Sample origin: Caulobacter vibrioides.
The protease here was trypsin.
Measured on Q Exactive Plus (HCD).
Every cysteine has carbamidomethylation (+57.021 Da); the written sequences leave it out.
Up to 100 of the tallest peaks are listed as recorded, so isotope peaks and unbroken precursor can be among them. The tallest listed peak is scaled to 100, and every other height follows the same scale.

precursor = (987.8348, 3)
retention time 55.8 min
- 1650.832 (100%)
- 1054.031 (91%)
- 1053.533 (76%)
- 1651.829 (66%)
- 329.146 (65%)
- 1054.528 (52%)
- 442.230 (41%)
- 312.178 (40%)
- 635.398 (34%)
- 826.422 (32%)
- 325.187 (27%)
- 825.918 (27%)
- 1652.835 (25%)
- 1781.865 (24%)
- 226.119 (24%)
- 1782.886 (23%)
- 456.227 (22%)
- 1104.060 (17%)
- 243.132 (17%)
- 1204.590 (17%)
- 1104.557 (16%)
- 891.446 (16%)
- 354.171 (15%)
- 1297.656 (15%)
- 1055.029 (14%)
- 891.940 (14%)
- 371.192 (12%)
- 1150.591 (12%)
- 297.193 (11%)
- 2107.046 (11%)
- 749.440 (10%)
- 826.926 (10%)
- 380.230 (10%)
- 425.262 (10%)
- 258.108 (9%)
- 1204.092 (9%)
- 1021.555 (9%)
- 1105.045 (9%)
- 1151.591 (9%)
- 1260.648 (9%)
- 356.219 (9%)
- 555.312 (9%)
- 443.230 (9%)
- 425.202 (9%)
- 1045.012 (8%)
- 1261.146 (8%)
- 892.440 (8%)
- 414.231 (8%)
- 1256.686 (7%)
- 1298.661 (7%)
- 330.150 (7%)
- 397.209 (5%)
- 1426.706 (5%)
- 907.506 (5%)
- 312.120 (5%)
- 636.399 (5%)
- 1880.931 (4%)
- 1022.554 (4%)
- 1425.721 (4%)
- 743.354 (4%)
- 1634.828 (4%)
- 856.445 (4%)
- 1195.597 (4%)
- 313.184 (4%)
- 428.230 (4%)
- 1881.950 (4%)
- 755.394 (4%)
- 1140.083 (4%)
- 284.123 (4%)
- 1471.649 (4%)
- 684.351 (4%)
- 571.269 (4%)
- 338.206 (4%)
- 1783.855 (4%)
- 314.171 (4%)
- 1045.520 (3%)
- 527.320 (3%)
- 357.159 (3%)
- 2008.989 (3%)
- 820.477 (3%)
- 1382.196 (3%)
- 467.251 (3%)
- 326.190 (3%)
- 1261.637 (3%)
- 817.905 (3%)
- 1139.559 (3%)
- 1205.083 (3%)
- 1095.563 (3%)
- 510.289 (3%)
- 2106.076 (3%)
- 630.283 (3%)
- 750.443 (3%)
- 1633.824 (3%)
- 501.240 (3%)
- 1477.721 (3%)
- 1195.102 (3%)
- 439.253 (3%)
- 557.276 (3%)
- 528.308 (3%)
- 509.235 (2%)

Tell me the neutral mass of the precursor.
2960.483 Da, which is the difference m/z − 1.00728 multiplied by 3.

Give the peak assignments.
226.119  int(PQ)
243.132  int(EL)
258.108  int(QE)
312.120  b3-NH3
312.178  y2
313.184  y2 13C
314.171  int(IEA)
325.187  int(NPL)
326.190  int(NPL) 13C
329.146  b3
330.150  b3 13C
338.206  int(ELI-H2O)
356.219  int(ELI)
357.159  int(MPQ)
371.192  int(QEL)
414.231  a4
425.202  b4-NH3
425.262  y3
442.230  b4
443.230  b4 13C
456.227  int(VMPQ)
527.320  a5
555.312  b5
630.283  int(PQQFE)
635.398  y5
636.399  y5 13C
684.351  b6
749.440  y6
750.443  y6 13C
755.394  b7
820.477  y7
825.918  y14^2+
826.422  y14^2+ 13C
826.926  y14^2+ 13C2
856.445  b8
891.446  y15^2+
891.940  y15^2+ 13C
892.440  y15^2+ 13C2
907.506  y8
1021.555  y9
1022.554  y9 13C
1045.012  y19-NH3^2+
1045.520  y19-NH3^2+ 13C
1053.533  y19^2+
1054.031  y19^2+ 13C
1054.528  y19^2+ 13C2
1055.029  y19^2+ 13C3
1104.060  y20^2+
1104.557  y20^2+ 13C
1139.559  y21^2+
1150.591  y10
1151.591  y10 13C
1195.102  y22-H2O^2+
1195.597  y22-H2O^2+ 13C
1204.092  y22^2+
1204.590  y22^2+ 13C
1205.083  y22^2+ 13C2
1260.648  y23^2+
1261.146  y23^2+ 13C
1261.637  y23^2+ 13C2
1297.656  y11
1298.661  y11 13C
1425.721  y12
1633.824  y14-NH3
1634.828  y14-NH3 13C
1650.832  y14
1651.829  y14 13C
1652.835  y14 13C2
1781.865  y15
1880.931  y16
1881.950  y16 13C
2008.989  y18
2106.076  y19

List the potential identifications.
AQELIEATPGAVMPQQFENSANPLIHR
Probability: 99%

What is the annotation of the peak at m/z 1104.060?
m/z 1104.060 = y20^2+; the last 20 residues (TPGAVMPQQFENSANPLIHR), charge 2+.

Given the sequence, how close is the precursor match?
The deviation from the calculated m/z of 987.8344 is +0.4 ppm.